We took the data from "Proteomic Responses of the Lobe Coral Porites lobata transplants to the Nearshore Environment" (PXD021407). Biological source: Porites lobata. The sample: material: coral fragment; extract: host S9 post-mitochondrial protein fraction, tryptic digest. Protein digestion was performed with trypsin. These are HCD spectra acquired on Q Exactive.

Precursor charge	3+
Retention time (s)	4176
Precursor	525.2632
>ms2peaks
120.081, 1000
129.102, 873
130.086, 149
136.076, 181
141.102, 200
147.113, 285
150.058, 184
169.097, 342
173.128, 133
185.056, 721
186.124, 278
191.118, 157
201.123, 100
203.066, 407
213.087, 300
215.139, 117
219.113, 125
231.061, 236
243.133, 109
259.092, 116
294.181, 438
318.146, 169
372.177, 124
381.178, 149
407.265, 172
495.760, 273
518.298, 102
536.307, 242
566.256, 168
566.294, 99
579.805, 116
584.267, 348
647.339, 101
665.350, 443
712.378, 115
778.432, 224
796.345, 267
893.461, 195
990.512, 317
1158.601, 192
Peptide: DDGKPAPDLEELFK
Estimated probability: 99%
Elemental formula: C70H108N16O25; Mass error: +0.4 ppm; Intensity explained: 81%; Backbone bonds with an ion: 10 of 13; Protein: Glutathione S-transferase (PLOB_00001228, A0ABN8Q2C5); Position in protein: 399-412; Organism: Porites lobata; Residues whose order the peaks leave open: G3-K4, P5-A6
Peak labels:
- 147.113: y1
- 294.181: y2
- 407.265: y3
- 536.307: y4
- 665.350: y5
- 778.432: y6
- 893.461: y7
- 990.512: y8
- 495.760: y8^2
- 1158.601: y10
- 579.805: y10^2
- 231.061: b2
- 584.267: b6
- 796.345: b8
- 129.102: y1-18
- 130.086: y1-17
- 518.298: y4-18
- 647.339: y5-18
- 566.256: b6-18
- 203.066: a2
- 141.102: int PA-28
- 169.097: int PA
- 186.124: int GK
- 213.087: int PD
- 215.139: int LE-28
- 243.133: int LE
- 259.092: int EE
- 372.177: int LEE
- 381.178: int PAPD
- 120.081: immonium F